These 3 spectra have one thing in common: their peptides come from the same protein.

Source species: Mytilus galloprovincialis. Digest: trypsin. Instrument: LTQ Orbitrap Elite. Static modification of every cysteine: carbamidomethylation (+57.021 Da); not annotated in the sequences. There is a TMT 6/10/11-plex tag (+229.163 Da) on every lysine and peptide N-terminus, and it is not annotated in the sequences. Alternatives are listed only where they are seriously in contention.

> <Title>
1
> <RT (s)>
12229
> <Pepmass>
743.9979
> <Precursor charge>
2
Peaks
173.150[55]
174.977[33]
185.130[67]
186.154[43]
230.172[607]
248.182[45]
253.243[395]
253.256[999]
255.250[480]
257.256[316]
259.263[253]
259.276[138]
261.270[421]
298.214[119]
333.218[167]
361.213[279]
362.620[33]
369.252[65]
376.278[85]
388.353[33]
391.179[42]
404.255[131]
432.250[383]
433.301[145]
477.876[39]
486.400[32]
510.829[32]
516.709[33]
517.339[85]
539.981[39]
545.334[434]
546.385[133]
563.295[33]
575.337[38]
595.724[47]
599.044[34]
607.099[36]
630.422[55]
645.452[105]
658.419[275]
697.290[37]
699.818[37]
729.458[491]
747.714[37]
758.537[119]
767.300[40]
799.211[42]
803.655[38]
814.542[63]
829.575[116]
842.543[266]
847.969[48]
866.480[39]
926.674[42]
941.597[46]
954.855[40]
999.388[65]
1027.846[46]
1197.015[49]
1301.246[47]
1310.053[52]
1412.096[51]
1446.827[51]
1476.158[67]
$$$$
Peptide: MALLALVLGK (99%)
Peak annotations:
230.17 → whole tag
298.21 → int ALL
333.22 → a1+
361.21 → b1+
369.25 → int ALLA
376.28 → y1+
404.26 → a2+
432.25 → b2+
433.30 → y2+
517.34 → a3+
545.33 → b3+
546.39 → y3+
630.42 → a4+
645.45 → y4+
658.42 → b4+
729.46 → b5+
758.54 → y5+
814.54 → a6+
829.58 → y6+
842.54 → b6+

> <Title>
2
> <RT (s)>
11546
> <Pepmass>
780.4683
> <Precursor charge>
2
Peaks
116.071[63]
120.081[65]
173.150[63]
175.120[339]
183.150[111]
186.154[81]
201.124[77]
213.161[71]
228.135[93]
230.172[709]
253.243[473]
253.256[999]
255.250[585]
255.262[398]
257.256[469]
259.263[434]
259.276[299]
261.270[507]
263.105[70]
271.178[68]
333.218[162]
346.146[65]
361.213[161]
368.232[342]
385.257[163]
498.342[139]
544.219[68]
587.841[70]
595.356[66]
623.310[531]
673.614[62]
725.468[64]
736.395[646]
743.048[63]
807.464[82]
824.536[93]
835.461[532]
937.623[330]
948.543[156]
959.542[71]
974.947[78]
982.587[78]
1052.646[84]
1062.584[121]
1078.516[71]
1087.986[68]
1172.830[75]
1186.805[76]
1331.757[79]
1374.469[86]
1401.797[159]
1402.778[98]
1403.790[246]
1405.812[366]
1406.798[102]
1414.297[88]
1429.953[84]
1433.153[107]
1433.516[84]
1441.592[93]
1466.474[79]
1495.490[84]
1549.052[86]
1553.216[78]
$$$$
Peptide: MFDLVINLPLR (99%)
Peak annotations:
120.08 → Imm-F
175.12 → y1+
230.17 → whole tag
271.18 → y2-NH3+
333.22 → a1+
361.21 → b1+
368.23 → y3-NH3+
385.26 → y3+
498.34 → y4+
595.36 → y5-NH3+
623.31 → b3+
725.47 → y6+
736.40 → b4+
807.46 → a5+
824.54 → y7+
835.46 → b5+
937.62 → y8+
948.54 → b6+
1052.65 → y9+
1062.58 → b7+

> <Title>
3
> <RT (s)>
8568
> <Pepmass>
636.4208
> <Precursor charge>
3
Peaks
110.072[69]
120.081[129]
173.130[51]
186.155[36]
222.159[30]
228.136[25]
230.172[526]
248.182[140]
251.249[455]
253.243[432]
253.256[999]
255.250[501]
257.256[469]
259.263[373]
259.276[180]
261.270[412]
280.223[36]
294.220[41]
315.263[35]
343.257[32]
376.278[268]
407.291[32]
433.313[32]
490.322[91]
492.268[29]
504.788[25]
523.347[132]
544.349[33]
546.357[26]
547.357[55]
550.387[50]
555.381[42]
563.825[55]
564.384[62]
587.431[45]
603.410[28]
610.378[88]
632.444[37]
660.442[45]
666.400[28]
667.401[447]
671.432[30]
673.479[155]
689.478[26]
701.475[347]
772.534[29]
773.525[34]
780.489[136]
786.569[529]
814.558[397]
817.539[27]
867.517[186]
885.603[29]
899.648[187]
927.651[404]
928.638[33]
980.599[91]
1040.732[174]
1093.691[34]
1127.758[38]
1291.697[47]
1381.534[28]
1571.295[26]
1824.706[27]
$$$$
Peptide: KNILLSIGSFK (99%)
Peak annotations:
120.08 → Imm-F
230.17 → whole tag
294.22 → b1++
376.28 → y1+
523.35 → y2+
555.38 → b6-H2O++
564.38 → b6++
587.43 → b1+
610.38 → y3+
667.40 → y4+
673.48 → a2+
701.48 → b2+
780.49 → y5+
786.57 → a3+
814.56 → b3+
867.52 → y6+
899.65 → a4+
927.65 → b4+
980.60 → y7+
1040.73 → b5+
1093.69 → y8+
1127.76 → b6+

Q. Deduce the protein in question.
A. Multifunctional protein CAD (MGAL_10B027327, A0A8B6FPV1).

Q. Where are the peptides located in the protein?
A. KNILLSIGSFK (557-567), MFDLVINLPLR (633-643), MALLALVLGK (1465-1474).

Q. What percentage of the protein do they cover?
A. They cover 2% of the protein, 32 of its 1475 residues.